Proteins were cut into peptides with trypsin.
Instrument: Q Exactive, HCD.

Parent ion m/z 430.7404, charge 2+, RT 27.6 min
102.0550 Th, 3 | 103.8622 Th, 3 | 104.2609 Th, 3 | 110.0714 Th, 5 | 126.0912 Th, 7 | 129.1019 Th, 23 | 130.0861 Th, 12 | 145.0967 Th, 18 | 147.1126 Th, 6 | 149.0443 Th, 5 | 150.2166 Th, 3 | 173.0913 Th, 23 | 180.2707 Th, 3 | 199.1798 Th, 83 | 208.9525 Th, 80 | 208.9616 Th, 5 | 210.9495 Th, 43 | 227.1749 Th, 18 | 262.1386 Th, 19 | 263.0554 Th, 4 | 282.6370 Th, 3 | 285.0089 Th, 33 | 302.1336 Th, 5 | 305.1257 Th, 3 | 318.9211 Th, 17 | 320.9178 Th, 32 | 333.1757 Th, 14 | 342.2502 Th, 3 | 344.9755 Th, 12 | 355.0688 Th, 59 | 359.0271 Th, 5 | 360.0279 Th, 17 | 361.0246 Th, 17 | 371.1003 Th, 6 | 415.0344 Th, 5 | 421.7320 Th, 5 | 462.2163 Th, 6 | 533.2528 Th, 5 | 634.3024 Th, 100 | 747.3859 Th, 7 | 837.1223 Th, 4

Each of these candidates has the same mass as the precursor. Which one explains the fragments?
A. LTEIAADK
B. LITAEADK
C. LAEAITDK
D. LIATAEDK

The answer is B.

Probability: 95%
Matched peaks:
- 102.0550: immonium E
- 129.1019: y1-H2O
- 130.0861: y1-NH3
- 147.1126: y1
- 199.1798: a2
- 227.1749: b2
- 262.1386: y2
- 302.1336: internal TAE
- 333.1757: y3
- 421.7320: precursor-H2O(2+)
- 462.2163: y4
- 533.2528: y5
- 634.3024: y6
- 747.3859: y7